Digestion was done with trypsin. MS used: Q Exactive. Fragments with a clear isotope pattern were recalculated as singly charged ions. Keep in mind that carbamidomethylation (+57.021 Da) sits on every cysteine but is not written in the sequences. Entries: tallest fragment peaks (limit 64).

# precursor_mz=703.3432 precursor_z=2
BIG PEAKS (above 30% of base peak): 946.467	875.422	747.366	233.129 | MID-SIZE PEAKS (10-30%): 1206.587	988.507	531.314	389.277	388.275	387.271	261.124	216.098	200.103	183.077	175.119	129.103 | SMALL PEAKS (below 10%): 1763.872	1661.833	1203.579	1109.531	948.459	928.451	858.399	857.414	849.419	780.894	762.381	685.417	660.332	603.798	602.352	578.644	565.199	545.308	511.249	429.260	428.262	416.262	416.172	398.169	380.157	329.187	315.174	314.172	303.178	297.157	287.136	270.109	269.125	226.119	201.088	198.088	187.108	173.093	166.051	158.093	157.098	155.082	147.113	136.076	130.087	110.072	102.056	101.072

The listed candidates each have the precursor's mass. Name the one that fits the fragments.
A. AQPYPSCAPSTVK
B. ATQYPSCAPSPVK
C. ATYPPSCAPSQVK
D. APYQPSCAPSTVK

A
Matched fragment ions of the b and y series: 11 for A, 2 for B, 2 for C and 6 for D.

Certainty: secure
Peak identities:
101.072 → imm. Q
129.103 → y1-H2O
130.087 → y1-NH3
136.076 → imm. Y
147.113 → y1
183.077 → b2-NH3
200.103 → b2
297.157 → b3
531.314 → y5
602.352 → y6
603.798 → y11(2+)
762.381 → y7
849.419 → y8
928.451 → y9-H2O
946.467 → y9
1109.531 → y10
1206.587 → y11